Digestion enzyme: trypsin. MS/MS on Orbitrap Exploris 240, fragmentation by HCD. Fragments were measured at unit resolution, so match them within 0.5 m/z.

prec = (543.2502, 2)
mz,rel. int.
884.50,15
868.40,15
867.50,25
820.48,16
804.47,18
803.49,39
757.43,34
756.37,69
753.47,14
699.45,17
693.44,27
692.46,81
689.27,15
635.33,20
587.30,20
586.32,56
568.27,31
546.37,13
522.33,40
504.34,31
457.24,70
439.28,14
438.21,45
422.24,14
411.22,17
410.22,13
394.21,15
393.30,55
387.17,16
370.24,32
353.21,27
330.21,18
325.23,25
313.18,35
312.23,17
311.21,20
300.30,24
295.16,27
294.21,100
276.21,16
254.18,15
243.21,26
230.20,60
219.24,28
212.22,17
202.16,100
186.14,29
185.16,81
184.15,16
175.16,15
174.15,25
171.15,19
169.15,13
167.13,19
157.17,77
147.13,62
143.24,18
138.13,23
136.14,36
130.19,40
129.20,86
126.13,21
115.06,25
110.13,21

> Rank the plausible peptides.
SNQGLEYM(ox)K (99%)

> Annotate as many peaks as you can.
129.20 is y1-H2O; 136.14 is imm. Y; 147.13 is y1; 174.15 is a2; 184.15 is b2-H2O; 185.16 is b2-NH3; 202.16 is b2; 276.21 is y2-H2O; 294.21 is y2; 313.18 is b3-NH3; 330.21 is b3; 387.17 is b4; 457.24 is y3; 586.32 is y4; 587.30 is y4 iso1; 699.45 is y5; 756.37 is y6; 757.43 is y6 iso1; 884.50 is y7

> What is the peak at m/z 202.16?
At m/z 202.16: b2, corresponding to the first 2 residues (SN), charge 1+.